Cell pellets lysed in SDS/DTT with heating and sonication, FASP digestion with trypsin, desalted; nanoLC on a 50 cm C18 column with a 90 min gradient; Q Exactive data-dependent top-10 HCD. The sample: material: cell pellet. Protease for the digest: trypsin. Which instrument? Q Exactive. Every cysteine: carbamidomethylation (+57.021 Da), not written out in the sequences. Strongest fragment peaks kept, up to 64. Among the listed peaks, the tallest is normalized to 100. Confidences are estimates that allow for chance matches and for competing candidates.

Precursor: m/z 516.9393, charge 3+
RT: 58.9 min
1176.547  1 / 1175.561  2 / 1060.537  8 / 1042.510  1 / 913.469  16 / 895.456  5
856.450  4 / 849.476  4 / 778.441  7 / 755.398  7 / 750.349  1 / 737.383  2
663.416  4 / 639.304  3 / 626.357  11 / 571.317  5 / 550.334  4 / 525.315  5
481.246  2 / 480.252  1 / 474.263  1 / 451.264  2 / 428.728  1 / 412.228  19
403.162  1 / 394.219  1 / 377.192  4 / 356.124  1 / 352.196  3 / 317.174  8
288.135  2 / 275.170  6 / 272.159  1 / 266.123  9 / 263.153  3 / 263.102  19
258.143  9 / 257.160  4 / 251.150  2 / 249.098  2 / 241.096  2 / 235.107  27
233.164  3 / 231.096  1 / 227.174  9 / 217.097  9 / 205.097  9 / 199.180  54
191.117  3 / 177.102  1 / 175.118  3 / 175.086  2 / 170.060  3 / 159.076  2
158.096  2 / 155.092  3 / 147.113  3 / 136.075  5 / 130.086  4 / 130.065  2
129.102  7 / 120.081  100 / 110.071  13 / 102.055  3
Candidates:
* LIFDFGTETLHQK [0.99]
Modified residues: none | Monoisotopic mass: 1547.7984 Da | Share of listed intensity explained: 80% | Bonds covered: 11 of 12 | Protein: Protein translocase subunit SecD (secD, A0AA87NUB8) | Order not shown by the fragments: none
Identified fragments: imm. F (120.081), a2 (199.180), internal FD-CO (235.107), internal FD (263.102), y3 (412.228), y8 (913.469), imm. H (110.071), y5 (626.357), b2 (227.174), internal FG (205.097), y2-NH3 (258.143), internal HQ (266.123), y9 (1060.537), y1-H2O (129.102), y6 (755.398), y2 (275.170), y4 (525.315), y8-H2O (895.456), y2-H2O (257.160), y1-NH3 (130.086), y7 (856.450), y1 (147.113), internal TLH (352.196), imm. E (102.055), y10 (1175.561), internal GT (159.076), internal LH (251.150), y6-H2O (737.383), internal FG-CO (177.102), y3-H2O (394.219), internal TE (231.096), y7++ (428.728), internal TLHQ (480.252)